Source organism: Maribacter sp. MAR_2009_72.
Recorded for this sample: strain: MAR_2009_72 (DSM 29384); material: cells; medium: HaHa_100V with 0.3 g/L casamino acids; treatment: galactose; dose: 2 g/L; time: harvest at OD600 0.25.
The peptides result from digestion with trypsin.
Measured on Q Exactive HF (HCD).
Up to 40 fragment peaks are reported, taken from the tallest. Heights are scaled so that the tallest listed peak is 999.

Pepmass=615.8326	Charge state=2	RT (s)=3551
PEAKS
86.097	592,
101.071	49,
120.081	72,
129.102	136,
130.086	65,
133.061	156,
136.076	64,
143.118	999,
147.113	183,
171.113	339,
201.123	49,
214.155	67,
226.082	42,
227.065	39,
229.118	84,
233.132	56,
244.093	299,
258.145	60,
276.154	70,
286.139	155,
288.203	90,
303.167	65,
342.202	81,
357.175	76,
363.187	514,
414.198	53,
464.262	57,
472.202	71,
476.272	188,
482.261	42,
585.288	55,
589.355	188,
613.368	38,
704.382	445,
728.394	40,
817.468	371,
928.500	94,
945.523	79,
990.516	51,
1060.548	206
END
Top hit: GLDQLDLISEK
Probability: 0.99
Formula: C53H91N13O20
Precursor mass error: +0.3 ppm
Share of listed intensity explained: 86%
Backbone bonds with an ion: 9 of 10
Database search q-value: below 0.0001
Measured neutral mass: 1229.651 Da
Fragment annotation:
ion	m/z
a2	143.118
immonium L/I	86.097
y3	363.187
y6	704.382
y7	817.468
b2	171.113
internal-DQ	244.093
y9	1060.548
y4	476.272
y5	589.355
y1	147.113
b3	286.139
y1-18	129.102
y8-17	928.500
internal-LD	229.118
internal-LDL	342.202
y8	945.523
internal-LDQ	357.175
internal-DQLD	472.202
y2	276.154
y1-17	130.086
a3	258.145
y8-18^2+	464.262
b4	414.198
immonium Q	101.071
internal-IS	201.123